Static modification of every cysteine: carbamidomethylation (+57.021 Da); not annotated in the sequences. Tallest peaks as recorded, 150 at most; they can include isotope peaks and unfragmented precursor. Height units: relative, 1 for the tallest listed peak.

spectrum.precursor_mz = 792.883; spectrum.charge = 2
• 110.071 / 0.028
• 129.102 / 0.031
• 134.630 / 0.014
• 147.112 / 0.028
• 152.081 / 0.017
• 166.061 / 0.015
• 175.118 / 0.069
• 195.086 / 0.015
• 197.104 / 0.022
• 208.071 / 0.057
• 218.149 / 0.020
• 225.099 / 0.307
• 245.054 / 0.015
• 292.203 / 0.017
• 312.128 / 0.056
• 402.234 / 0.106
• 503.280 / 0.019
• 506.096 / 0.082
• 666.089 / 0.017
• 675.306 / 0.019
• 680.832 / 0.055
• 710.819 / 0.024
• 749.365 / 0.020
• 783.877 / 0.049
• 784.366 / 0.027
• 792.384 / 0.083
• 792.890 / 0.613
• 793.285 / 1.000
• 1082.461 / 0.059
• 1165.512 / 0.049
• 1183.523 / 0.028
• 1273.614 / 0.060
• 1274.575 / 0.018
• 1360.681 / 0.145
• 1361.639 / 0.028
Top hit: SHSGGEERLETPSAK (secure)
Mods: none | Elemental formula: C64H105N21O26 | Theoretical neutral mass: 1583.7540 Da | Intensity explained: 36% | Organism: Homo sapiens | Neutral mass: 1583.751 Da | Cleavage: one end was not made by the enzyme | Order not shown by the fragments: G4-E10, P12-S13
Fragment ions:
147.112 → y1
218.149 → y2
402.234 → y4
503.280 → y5
1273.614 → y12
1360.681 → y13
680.832 → y13++
749.365 → y14++
225.099 → b2
312.128 → b3
1082.461 → b10
1183.523 → b11
129.102 → y1-H2O
1165.512 → b11-H2O
675.306 → b13-H2O++
710.819 → b14-H2O++
197.104 → a2
783.877 → p-H2O++
784.366 → p-NH3++
110.071 → imm. H

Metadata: Species of origin: Homo sapiens. Conditions of this sample: run type: fraction series; material: kidney cortex biopsy, pooled; fraction: gel slice 15. Enzyme used for proteolysis: trypsin. Instrument | Q Exactive HF.